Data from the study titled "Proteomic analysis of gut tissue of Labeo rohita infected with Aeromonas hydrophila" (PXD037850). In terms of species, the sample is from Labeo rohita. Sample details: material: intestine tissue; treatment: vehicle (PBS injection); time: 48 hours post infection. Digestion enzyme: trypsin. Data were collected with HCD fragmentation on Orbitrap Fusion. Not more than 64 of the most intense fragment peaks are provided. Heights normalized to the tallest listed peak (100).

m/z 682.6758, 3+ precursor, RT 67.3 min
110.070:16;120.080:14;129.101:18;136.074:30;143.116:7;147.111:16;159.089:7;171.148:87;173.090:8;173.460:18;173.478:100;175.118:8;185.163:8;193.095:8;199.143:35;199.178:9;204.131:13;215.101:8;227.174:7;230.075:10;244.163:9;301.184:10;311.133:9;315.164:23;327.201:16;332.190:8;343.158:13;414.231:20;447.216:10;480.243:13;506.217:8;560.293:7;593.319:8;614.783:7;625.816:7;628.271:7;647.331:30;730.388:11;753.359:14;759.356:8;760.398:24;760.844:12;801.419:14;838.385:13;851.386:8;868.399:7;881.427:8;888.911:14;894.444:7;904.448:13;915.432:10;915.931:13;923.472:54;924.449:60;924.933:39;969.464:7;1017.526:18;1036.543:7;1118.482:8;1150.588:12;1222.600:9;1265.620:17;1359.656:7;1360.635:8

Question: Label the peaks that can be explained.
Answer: y1 (147.111) | y2 (204.131) | y4 (480.243) | y5 (593.319) | y6 (730.388) | y7^2 (447.216) | y10 (1222.600) | y11 (1359.656) | y14^2 (838.385) | y15^2 (888.911) | y16^2 (924.449) | b2 (199.143) | y1-H2O (129.101) | y3-H2O (315.164) | y16-H2O^2 (915.432) | y16-NH3^2 (915.931) | a2 (171.148) | imm(H) (110.070) | imm(F) (120.080) | imm(Y) (136.074)

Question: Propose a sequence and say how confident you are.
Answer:
- VVATGVC(+57.02)HTDLYHLFEGK (confidence 99%)